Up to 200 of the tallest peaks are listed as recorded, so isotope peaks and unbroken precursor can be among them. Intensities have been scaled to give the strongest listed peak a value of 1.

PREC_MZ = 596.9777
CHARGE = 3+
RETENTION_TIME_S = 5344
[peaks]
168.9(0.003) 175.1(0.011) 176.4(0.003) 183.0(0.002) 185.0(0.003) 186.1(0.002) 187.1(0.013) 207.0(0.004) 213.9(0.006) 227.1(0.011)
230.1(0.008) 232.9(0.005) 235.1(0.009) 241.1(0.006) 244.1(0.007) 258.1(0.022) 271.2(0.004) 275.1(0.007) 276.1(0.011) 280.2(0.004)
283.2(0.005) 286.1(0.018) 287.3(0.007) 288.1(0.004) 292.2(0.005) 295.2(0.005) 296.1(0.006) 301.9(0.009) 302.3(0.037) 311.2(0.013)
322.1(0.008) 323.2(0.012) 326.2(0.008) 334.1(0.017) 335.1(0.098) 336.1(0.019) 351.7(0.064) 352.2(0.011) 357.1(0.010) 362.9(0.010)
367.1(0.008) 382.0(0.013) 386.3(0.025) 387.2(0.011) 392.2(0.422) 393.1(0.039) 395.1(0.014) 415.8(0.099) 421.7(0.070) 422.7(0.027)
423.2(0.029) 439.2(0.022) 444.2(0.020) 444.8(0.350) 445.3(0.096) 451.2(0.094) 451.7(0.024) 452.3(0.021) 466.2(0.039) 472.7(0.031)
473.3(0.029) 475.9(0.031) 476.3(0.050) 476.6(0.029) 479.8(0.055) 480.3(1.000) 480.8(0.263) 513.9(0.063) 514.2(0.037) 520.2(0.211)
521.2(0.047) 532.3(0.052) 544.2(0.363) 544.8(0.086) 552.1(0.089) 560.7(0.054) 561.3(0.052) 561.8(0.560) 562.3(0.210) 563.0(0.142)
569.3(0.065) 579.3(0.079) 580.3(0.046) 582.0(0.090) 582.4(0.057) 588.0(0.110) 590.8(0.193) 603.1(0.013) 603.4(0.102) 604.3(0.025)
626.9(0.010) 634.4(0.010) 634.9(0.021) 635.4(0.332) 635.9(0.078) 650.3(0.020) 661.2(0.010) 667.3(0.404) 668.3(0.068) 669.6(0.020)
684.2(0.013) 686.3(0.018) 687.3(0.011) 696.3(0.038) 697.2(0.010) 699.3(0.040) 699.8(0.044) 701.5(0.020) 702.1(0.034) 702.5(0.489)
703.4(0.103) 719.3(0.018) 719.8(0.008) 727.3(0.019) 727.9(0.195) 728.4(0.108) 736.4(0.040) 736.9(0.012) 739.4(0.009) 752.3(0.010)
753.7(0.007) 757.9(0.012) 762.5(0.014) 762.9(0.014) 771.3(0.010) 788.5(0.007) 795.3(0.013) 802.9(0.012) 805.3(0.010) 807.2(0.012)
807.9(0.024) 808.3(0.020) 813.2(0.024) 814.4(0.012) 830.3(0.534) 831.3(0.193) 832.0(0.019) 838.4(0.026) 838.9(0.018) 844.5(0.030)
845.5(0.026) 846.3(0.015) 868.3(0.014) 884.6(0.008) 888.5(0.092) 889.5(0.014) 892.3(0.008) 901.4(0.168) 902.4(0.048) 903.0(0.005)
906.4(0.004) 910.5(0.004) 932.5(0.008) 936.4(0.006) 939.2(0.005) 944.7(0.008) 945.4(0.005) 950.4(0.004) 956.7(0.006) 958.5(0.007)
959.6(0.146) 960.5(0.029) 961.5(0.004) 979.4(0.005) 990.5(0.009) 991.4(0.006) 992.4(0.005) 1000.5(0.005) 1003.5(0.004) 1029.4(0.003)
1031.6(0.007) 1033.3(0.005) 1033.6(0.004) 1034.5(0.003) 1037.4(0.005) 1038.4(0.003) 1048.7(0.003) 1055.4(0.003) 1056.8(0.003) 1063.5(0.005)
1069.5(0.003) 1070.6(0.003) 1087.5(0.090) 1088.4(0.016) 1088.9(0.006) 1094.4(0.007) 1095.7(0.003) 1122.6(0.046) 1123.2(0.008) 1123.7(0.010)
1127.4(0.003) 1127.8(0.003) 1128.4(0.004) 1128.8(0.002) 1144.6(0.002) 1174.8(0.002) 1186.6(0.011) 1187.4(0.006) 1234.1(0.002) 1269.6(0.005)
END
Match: (tmtpro)-NIAVWAYFQGC(cam)R - very high, 99%
Mods: a TMTpro tag on the N-terminus and carbamidomethylation on C11
Theoretical neutral mass: 1787.9102 Da
Precursor error: +0.6 ppm
Bonds covered: 10 of 11
From protein: FAD-binding protein (KY5_6674, A0A291QJE3)
Protein positions: 186-197
Organism: Streptomyces formicae
Neutral mass: 1787.911 Da
Assignments: 480.3 (b6(2+)), 561.8 (b7(2+)), 830.3 (y6), 702.5 (b4), 392.2 (y3), 667.3 (y5), 544.2 (y8(2+)), 444.8 (b5(2+)), 635.4 (b8(2+)), 520.2 (y4), 727.9 (b10(2+)), 831.3 (y6 iso1), 901.4 (y7), 959.6 (b6), 703.4 (b4 iso1), 603.4 (b3), 415.8 (y6(2+)), 335.1 (y2), 451.2 (y7(2+)), 888.5 (b5), 1087.5 (y8), 668.3 (y5 iso1), 532.3 (b2), 902.4 (y7 iso1), 521.2 (y4 iso1), 1122.6 (b7), 393.1 (y3 iso1), 514.2 (b2-H2O), 960.5 (b6 iso1), 604.3 (b3 iso1), 807.9 (b11(2+)), 1088.4 (y8 iso1), 889.5 (b5 iso1)

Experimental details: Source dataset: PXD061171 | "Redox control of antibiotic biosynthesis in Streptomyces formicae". The sample was sourced from Streptomyces formicae. Experimental condition: material: whole-cell biomass; medium: SFM agar; time: 5 days growth. Protease: trypsin. The fragmentation method was CID, and the measurements were made on Orbitrap Eclipse. The fragment scans are low resolution (about ±0.5 m/z).